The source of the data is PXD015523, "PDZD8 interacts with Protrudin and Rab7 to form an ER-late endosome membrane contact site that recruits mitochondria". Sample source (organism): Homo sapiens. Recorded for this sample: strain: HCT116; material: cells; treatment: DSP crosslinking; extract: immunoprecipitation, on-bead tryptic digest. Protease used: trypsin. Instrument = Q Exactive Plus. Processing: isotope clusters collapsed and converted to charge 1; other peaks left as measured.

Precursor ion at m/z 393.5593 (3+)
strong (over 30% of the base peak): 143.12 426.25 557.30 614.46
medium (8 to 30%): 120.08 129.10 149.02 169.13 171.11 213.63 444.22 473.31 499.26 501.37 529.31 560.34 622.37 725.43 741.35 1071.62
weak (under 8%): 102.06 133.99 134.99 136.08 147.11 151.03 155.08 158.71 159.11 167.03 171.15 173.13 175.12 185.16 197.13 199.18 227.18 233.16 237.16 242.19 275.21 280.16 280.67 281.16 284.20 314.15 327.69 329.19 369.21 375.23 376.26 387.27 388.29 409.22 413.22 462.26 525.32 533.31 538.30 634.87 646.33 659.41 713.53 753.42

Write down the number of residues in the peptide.
11 residues long.

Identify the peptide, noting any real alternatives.
  RGETLPVPGPR (confidence 99%)

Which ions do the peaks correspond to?
175.12 [y1] | 329.19 [y3] | 426.25 [y4] | 213.63 [y4++] | 525.32 [y5] | 622.37 [y6] | 444.22 [b4] | 557.30 [b5] | 327.69 [b6++] | 753.42 [b7] | 409.22 [y4-NH3] | 529.31 [a5] | 725.43 [a7] | 155.08 [int(PG)] | 169.13 [int(PV-CO)] | 197.13 [int(PV)] | 102.06 [imm. E]

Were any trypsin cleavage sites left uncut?
The count is 1, after R1.

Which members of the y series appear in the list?
y1, y3, y4, y5 and y6.

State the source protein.
Peroxisomal ATPase PEX6 (PEX6, Q13608), residues 127 to 137.